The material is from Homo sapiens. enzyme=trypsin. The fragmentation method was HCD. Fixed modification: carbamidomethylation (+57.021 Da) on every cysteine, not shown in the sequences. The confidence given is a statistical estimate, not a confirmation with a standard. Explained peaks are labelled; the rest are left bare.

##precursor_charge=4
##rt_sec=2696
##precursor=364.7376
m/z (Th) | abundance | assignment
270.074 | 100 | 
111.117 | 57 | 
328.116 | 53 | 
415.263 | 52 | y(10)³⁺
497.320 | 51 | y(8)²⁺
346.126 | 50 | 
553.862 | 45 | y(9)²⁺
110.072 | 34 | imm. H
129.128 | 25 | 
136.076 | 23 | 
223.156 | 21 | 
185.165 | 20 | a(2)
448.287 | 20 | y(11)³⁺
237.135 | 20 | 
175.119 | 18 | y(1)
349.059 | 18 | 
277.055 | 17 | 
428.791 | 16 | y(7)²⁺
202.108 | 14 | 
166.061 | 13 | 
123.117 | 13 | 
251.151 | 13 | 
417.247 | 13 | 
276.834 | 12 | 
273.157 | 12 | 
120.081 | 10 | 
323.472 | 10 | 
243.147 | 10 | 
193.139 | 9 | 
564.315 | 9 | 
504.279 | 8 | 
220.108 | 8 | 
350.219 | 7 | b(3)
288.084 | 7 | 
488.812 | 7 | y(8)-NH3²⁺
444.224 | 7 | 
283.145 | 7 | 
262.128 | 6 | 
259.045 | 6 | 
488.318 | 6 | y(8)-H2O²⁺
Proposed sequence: IVHIHSVIILRR
Est. probability: 0.99
Modified residues: none | Precursor mass error: +1.0 ppm | Explained intensity: 33% | Protein: Lys-63-specific deubiquitinase BRCC36 (BRCC3, P46736) | Residues: 71-82 | Species: Homo sapiens | Neutral mass: 1454.921 Da | Stretches of unproven order: S6-R11